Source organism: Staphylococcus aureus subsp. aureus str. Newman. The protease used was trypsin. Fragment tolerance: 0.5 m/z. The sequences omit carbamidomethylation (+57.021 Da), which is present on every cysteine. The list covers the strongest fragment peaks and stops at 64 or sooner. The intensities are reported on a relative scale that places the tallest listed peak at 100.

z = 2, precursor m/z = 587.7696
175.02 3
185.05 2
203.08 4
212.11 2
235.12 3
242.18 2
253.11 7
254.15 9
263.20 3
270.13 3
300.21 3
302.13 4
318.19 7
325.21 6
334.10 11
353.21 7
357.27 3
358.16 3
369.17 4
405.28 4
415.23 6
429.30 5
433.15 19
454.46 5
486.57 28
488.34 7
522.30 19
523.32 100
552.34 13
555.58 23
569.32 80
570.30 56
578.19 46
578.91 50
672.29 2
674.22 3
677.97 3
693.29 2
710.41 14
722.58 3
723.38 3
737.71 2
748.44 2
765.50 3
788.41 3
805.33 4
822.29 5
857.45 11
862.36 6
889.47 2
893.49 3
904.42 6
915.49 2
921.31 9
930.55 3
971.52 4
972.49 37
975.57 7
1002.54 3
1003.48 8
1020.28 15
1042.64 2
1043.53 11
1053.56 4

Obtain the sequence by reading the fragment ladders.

In neutral form, the 2+ precursor at m/z 587.7696 has a mass of 1173.525 Da.

y series read C-terminus first; origin at water plus a proton (19.018):
y? 254.15: +235.13 = unidentified residues
y? 353.21: +99.06 = V
y? 710.41: +357.20 = unidentified residues
y? 857.45: +147.04 = maybe F, or M(+15.99)
y? 972.49: +115.04 = D
y? 1043.53: +71.04 = A
Between the last y ion and the whole peptide (MH+): 131.00 = M

In the b series, reading runs from the N-terminus and begins at a proton (1.007):
b2 203.08: +202.07 = possibly A + M, or D + S, or T + T (order not shown)
b3 318.19: +115.11 = D
b? 822.29: +504.10 = unidentified residues
b? 921.31: +99.02 = V
b? 1020.28: +98.97 = V
Between the last b ion and the whole peptide (MH+ - H2O): 136.24 = unidentified residues

So far the sequence reads MAD(147.04 Da)(357.20 Da)VV(136.24 Da), with masses in place of the unread parts.

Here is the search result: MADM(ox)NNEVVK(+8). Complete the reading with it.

Gap 147.04 -> M(ox) (147.035)
Gap 357.20 -> NNE (357.128)
Gap 136.24 -> K(+8) (136.109)
Its calculated mass is 1173.525 Da, and the precursor gives 1173.525.

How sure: secure
What each peak is: 175.02 is a(2); 185.05 is b(2)-H2O; 203.08 is b(2); 254.15 is y(2); 300.21 is b(3)-H2O; 318.19 is b(3); 353.21 is y(3); 429.30 is y(7)++; 486.57 is y(8)++; 522.30 is y(9)++; 578.91 is p-H2O++; 710.41 is y(6); 805.33 is b(7)-NH3; 822.29 is b(7); 857.45 is y(7); 921.31 is b(8); 972.49 is y(8); 1020.28 is b(9); 1043.53 is y(9)